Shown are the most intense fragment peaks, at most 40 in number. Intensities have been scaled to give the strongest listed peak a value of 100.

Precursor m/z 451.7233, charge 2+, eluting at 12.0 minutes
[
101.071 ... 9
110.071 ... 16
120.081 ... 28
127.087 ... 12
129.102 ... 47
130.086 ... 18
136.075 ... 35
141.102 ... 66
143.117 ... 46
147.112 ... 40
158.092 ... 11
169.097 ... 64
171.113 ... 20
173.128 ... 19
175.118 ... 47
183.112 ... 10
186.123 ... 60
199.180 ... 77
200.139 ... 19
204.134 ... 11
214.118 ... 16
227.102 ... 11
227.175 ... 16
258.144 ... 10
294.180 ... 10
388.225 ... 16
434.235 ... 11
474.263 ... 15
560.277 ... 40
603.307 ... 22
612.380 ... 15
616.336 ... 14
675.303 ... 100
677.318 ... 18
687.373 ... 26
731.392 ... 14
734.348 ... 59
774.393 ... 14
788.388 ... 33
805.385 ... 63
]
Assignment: PAMEEGIR
Posterior probability: 99%
Mods: none
Elemental formula: C37H63N11O13S
Calculated mass: 901.4328 Da
Mass error: -0.8 ppm
Order not fixed by the main ion series: E5-I7
Annotated peaks:
141.102 → a2
158.092 → y1-17
169.097 → b2
175.118 → y1
474.263 → y4
603.307 → y5
734.348 → y6
805.385 → y7

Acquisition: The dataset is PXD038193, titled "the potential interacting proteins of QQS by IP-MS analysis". Source organism: Arabidopsis thaliana. Sample details: material: anthers; time: flower stage 12-15; genotype: QQS overexpression (35S:QQS-Flag); extract: anti-FLAG immunoprecipitation. Proteins were digested with trypsin. Acquisition: HCD on LTQ.